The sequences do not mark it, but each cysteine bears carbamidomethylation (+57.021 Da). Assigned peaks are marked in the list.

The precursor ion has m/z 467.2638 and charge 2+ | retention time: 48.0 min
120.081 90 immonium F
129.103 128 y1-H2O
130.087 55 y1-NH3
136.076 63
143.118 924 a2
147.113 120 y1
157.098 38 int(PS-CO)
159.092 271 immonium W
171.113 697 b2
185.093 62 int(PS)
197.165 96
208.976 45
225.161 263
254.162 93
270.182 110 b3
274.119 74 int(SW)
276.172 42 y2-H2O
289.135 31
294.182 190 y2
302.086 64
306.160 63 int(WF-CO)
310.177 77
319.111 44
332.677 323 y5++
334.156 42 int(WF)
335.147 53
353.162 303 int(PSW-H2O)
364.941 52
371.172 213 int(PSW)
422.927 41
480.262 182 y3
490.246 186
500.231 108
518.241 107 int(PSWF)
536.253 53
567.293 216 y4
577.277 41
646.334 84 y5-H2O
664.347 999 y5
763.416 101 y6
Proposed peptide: GLVPSWFK - 0.99
Mods: none | Monoisotopic mass: 932.5120 Da | Mass error: +1.1 ppm | Share of listed intensity explained: 81% | Neutral mass: 932.513 Da

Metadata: The sample was sourced from Homo sapiens. Which fragmentation method? HCD.